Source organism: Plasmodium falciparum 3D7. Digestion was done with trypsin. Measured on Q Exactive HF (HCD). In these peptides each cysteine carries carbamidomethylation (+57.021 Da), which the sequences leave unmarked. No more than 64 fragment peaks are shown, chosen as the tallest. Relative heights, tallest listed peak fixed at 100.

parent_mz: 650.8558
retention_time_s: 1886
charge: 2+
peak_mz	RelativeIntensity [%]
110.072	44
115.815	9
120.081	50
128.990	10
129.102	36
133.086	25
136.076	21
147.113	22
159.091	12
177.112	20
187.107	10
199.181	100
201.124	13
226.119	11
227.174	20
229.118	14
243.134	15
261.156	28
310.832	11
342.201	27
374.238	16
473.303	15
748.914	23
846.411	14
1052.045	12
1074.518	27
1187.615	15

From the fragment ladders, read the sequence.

Precursor m/z = 650.8558, charge = 2+, neutral mass = 1299.697 Da.

y ladder (C-terminus first), start = water + proton (19.018):
y1 147.113: +128.095 = K
y2 261.156: +114.043 = N
y3 374.238: +113.082 = L/I
y4 473.303: +99.065 = V
y ion 846.411: +373.108 = a stretch of undetermined residues
y ion 1074.518: +228.107 = a gap that could be D + L/I, or E + V, or M + P
y ion 1187.615: +113.097 = L/I
From the final y ion to the whole peptide (MH+): 113.09 = L/I

Reading the b ions from the N-terminus, with a proton (1.007) as the start:
b2 227.174: +226.167 = tentatively L/I + L/I
b3 342.201: +115.027 = D

Joining the ladders at b 342.201 and y 846.411: 113.10 = L/I

Result: LLDL[373.108]VLNK, incomplete where a mass is shown. Each L may be isoleucine.

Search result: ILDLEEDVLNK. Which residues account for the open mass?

EED accounts for the 373.108 gap (calc. 373.112).
Its calculated mass is 1299.692 Da, and the precursor gives 1299.697.

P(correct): 0.99
Peak labels: 147.113 = y1 +K, 261.156 = y2 +N, 374.238 = y3 +L, 473.303 = y4 +V, 846.411 = y7 +EED, 1074.518 = y9 +DL, 1187.615 = y10 +L, 227.174 = b2 +IL, 342.201 = b3 +D, 129.102 = y1-H2O, 199.181 = a2, 201.124 = LD-CO internal, 229.118 = LD internal, 243.134 = LE internal